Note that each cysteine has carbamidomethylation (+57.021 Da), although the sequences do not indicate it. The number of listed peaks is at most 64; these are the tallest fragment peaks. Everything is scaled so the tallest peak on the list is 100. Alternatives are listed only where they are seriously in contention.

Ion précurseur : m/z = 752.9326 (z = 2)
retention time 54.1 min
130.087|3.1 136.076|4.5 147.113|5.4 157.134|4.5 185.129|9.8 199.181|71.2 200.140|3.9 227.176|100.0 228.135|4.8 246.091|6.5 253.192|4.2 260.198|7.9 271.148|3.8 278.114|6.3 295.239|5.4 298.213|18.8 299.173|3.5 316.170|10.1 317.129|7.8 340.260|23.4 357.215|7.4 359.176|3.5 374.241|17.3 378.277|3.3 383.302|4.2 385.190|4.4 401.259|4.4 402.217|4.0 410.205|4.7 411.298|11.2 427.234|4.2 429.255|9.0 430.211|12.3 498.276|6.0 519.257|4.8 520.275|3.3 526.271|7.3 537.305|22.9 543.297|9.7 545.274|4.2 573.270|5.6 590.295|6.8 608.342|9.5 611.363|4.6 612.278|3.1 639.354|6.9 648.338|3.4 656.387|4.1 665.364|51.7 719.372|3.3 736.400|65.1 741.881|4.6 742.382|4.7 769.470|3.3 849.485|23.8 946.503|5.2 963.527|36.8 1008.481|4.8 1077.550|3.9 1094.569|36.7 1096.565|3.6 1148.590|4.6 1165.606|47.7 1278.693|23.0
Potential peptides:
#1 ILIAMNLAGAYNLK	0.99
Monoisotopic mass: 1503.8483 Da
Error: +1.5 ppm
Bonds covered: 12 of 13
Protein match: Cobalamin binding intrinsic factor (CBLIF, P27352)
Location: 57-70
Taxon: Homo sapiens
Observed mass: 1503.851 Da
Interpreted peaks:
mz,ion
147.11,y1
260.20,y2
374.24,y3
537.31,y4
608.34,y5
665.36,y6
736.40,y7
849.49,y8
963.53,y9
1094.57,y10
1165.61,y11
1278.69,y12
227.18,b2
340.26,b3
411.30,b4
656.39,b6
769.47,b7
130.09,y1-NH3
357.22,y3-NH3
520.28,y4-NH3
648.34,y6-NH3
719.37,y7-NH3
946.50,y9-NH3
1077.55,y10-NH3
1148.59,y11-NH3
639.35,b6-NH3
199.18,a2
383.30,a4
157.13,IA-CO internal
185.13,IA internal
200.14,NL-CO internal
228.14,NL internal
246.09,MN internal
278.11,YN internal
298.21,LIA internal
299.17,NLA internal
316.17,IAM internal
317.13,AMN internal
359.18,MNL internal
429.26,LIAM internal
430.21,IAMN internal
136.08,Imm-Y

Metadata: Sample source (organism): Homo sapiens. Note that fragmentation was by HCD.